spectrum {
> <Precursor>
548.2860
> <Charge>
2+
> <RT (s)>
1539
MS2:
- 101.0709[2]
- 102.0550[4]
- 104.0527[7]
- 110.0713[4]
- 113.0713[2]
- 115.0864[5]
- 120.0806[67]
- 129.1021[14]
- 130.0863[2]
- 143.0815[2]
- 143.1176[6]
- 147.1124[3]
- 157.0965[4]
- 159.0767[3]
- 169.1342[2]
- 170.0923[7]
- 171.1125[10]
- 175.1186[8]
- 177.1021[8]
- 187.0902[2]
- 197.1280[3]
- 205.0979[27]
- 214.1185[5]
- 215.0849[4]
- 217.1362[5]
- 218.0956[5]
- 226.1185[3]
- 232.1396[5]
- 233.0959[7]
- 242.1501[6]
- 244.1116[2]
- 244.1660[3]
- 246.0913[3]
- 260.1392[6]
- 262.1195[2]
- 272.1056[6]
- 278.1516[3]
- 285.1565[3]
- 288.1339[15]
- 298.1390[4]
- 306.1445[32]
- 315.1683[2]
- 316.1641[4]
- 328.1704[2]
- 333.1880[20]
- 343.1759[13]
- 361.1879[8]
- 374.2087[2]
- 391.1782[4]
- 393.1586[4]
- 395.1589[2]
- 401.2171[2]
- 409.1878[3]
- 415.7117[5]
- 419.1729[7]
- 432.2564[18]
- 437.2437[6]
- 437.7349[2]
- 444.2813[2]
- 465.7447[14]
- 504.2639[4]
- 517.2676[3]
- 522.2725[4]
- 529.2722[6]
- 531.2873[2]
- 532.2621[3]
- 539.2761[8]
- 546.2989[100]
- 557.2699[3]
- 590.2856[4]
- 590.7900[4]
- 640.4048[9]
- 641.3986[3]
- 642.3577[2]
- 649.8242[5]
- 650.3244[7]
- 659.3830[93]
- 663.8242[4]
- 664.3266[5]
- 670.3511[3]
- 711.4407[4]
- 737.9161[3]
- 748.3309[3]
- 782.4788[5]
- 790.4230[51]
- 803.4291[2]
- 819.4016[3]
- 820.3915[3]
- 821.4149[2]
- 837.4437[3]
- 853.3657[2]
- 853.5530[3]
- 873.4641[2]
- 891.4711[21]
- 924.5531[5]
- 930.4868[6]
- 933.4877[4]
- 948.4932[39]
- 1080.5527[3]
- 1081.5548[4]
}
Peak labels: 175.12 is y1, 232.14 is y2, 333.19 is y3, 432.26 is y4, 546.30 is y5, 659.38 is y6, 790.42 is y7, 891.47 is y8, 948.49 is y9, 205.10 is b2, 306.14 is b3, 316.16 is y3-NH3, 529.27 is y5-NH3, 642.36 is y6-NH3, 873.46 is y8-H2O, 930.49 is y9-H2O, 465.74 is y9-H2O^2, 288.13 is b3-H2O, 419.17 is b4-H2O, 532.26 is b5-H2O, 177.10 is a2, 278.15 is a3, 539.28 is prec-H2O^2, 159.08 is int(GT), 214.12 is int(NV), 215.08 is int(TM-H2O), 233.10 is int(TM), 315.17 is int(NVT), 104.05 is immonium M, 120.08 is immonium F
Likeliest peptide: FGTMINVTGR, near certain
Monoisotopic mass: 1094.5543 Da
Mass error: +2.9 ppm
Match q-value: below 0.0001
From protein: Ferredoxin (Amuc_1611, B2ULY7)
Protein positions: 464-473
Organism: Akkermansia muciniphila

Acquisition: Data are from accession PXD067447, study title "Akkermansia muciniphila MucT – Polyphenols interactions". This sample is of Akkermansia muciniphila ATCC BAA-835 origin. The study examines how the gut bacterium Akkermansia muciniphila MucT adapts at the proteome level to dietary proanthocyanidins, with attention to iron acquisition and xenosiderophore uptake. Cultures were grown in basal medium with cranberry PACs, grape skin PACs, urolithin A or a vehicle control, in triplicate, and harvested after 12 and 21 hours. The sample: strain: MucT (ATCC BAA-835); material: cells; medium: basal medium; treatment: vehicle control; time: 21 h. Enzyme used for proteolysis: trypsin. Measured on Orbitrap Exploris 480 (HCD).